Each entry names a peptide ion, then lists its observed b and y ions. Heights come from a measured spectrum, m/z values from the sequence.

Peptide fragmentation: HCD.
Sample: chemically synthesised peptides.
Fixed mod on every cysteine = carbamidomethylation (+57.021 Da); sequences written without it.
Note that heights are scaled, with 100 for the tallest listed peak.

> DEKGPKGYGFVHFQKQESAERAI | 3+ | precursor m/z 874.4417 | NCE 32
203.139 1 y2
245.077 6 b2
359.240 10 y3
373.172 3 b3
430.193 16 b4
488.283 3 y4
516.278 5 y9 2+
559.320 3 y5
646.352 19 y6
653.841 9 y11 2+
655.341 5 b6
658.325 16 b12 2+
722.371 20 y12 2+
731.859 7 b13 2+
771.905 2 y13 2+
775.394 19 y7
795.889 9 b14 2+
845.439 2 y14 2+
859.936 6 b15 2+
873.950 5 y15 2+
875.426 100 b8
903.453 33 y8
955.481 3 y16 2+
983.992 12 y17 2+
1031.548 23 y9
1048.040 4 y18 2+
1079.516 5 b10
1096.566 6 y19 2+
1125.077 10 y20 2+
1159.607 15 y10
1178.584 12 b11
1306.675 9 y11
1315.643 2 b12
1443.734 2 y12

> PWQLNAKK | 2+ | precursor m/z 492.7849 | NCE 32
147.113 46 y1
275.208 19 y2
284.139 100 b2
346.245 14 y3
412.198 52 b3
419.732 1 b7 2+
444.259 21 y7 2+
460.288 26 y4
525.282 12 b4
573.372 48 y5
639.325 7 b5
701.430 83 y6
710.362 9 b6
838.457 4 b7
887.510 79 y7

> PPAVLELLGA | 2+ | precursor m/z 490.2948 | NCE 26
147.076 59 y2
266.150 7 b3
365.218 8 b4
478.302 11 b5
607.345 28 b6
720.429 100 b7
833.513 45 b8
890.535 8 b9

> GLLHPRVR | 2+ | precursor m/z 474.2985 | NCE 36
171.113 23 b2
175.119 75 y1
332.704 39 y5 2+
389.246 14 y6 2+
527.341 100 y4
664.400 22 y5

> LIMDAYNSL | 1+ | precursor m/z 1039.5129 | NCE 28
227.175 65 b2
333.177 25 y3
473.243 56 b4
544.280 100 b5
707.343 73 b6
813.345 17 y7
821.386 31 b7
908.418 47 b8

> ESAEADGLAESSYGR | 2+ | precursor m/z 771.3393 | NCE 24
175.119 2 y1
217.082 5 b2
232.140 12 y2
288.119 10 b3
395.204 8 y3
417.162 15 b4
482.236 14 y4
488.199 10 b5
563.262 3 y11 2+
569.268 37 y5
603.226 11 b6
627.784 4 y12 2+
660.247 5 b7
663.302 10 y13 2+
698.310 44 y6
706.818 2 y14 2+
769.348 100 y7
773.331 15 b8
844.368 7 b9
882.432 15 y8
939.453 48 y9
973.411 5 b10
1054.480 57 y10
1060.443 2 b11
1125.517 45 y11
1147.475 1 b12
1254.560 13 y12
1310.538 1 b13
1325.597 5 y13
1367.560 1 b14
1412.629 1 y14